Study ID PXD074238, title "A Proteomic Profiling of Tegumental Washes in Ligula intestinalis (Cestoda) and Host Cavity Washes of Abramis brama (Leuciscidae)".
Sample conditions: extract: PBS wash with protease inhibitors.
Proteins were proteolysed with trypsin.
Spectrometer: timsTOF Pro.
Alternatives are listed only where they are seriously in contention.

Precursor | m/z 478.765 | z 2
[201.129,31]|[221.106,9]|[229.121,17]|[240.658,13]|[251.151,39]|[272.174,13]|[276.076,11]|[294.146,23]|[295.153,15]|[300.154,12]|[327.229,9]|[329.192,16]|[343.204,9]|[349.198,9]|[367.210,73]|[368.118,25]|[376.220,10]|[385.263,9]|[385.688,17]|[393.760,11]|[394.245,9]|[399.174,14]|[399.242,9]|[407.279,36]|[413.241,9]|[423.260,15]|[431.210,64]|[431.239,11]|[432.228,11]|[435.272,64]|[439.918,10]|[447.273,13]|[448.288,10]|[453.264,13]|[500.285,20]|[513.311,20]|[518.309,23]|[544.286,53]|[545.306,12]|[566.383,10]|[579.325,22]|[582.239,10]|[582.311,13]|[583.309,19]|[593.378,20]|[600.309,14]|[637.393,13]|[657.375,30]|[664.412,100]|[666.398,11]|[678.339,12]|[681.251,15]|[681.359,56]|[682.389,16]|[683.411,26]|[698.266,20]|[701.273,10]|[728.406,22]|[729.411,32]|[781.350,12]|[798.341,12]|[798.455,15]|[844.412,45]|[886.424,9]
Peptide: DIALLHM(+15.99)K - 95%
Chemical formula: C42H73N11O12S
Calculated mass: 955.5161 Da
Share of listed intensity explained: 32%
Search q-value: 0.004
Order not fixed by the main ion series: D1-I2, M7-K8
Peak labels:
mz,ion
229.121,b2
294.146,y2
300.154,b3
329.192,y5^2
367.210,y3-CH4SO
413.241,b4
431.210,y3
544.286,y4
593.378,y5-CH4SO
657.375,y5
664.412,y6-CH4SO
728.406,y6